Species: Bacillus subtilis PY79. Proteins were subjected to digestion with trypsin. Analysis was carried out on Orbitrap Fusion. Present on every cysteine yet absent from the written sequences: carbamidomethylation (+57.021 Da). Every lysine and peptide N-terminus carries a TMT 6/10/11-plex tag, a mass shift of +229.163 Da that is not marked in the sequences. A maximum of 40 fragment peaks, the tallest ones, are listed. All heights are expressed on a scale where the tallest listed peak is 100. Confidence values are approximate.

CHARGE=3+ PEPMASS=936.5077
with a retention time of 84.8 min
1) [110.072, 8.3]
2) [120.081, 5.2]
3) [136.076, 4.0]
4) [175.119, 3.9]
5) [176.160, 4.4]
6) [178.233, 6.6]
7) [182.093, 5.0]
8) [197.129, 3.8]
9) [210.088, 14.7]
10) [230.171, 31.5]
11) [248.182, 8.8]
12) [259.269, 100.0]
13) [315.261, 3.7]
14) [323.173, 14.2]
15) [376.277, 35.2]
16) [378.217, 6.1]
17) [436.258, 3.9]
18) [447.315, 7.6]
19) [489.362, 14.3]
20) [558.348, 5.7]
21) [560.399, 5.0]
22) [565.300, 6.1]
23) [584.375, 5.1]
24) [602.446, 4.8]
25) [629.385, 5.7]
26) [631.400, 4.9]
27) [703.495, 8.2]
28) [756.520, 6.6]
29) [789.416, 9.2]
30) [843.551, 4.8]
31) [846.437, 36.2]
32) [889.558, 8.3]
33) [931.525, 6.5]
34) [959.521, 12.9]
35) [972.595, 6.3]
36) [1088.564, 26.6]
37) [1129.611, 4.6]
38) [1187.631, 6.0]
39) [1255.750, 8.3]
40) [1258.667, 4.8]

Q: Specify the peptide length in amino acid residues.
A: Residue count: 22.

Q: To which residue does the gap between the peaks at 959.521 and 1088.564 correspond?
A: With a residue mass of 129.043, glutamate (E) matches the gap of 129.043.

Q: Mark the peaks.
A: 376.277 y1; 489.362 y2; 602.446 y3; 703.495 y4; 889.558 y6; 558.348 b3; 629.385 b4; 789.416 b5; 846.437 b6; 959.521 b7; 1088.564 b8; 1187.631 b9; 1258.667 b10; 972.595 y7-64; 1255.750 y10-64; 931.525 a7; 230.171 tag ion

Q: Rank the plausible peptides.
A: TLNACGIEVAETPSVM(+15.99)GETLIK - 90%

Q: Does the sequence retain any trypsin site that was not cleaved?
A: It has none.

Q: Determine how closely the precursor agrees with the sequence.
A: +5.4 ppm, based on a calculated m/z of 936.5027.

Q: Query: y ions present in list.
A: y1, y2, y3, y4 and y6.